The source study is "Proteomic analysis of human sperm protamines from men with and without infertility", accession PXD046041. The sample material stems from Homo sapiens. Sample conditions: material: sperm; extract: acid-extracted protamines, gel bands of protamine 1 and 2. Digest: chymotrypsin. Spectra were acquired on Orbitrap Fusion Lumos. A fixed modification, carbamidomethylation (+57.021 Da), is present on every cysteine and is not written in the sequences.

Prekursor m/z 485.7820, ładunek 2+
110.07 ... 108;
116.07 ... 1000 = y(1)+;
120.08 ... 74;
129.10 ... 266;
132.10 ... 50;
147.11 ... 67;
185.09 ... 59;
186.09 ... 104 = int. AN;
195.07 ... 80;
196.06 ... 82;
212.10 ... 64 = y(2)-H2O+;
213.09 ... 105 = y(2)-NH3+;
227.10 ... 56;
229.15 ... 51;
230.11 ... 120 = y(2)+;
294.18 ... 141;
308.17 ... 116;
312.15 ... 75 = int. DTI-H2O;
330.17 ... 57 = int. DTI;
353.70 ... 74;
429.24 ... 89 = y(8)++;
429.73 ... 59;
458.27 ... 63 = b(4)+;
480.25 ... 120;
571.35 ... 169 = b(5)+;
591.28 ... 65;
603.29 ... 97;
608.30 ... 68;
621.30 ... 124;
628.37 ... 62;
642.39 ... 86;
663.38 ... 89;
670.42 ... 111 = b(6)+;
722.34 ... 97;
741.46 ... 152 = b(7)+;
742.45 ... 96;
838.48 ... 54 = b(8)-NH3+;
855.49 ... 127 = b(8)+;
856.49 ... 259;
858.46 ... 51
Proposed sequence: IKDTIVANP [0.99]
Mods: none
Chemical formula: C43H75N11O14
Calculated monoisotopic mass: 969.5495 Da
Matched intensity: 48%
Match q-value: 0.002
Source protein: Prostate-specific antigen (KLK3, P07288)
Precursor neutral mass: 969.549 Da
Residues whose order the peaks leave open: K2-T4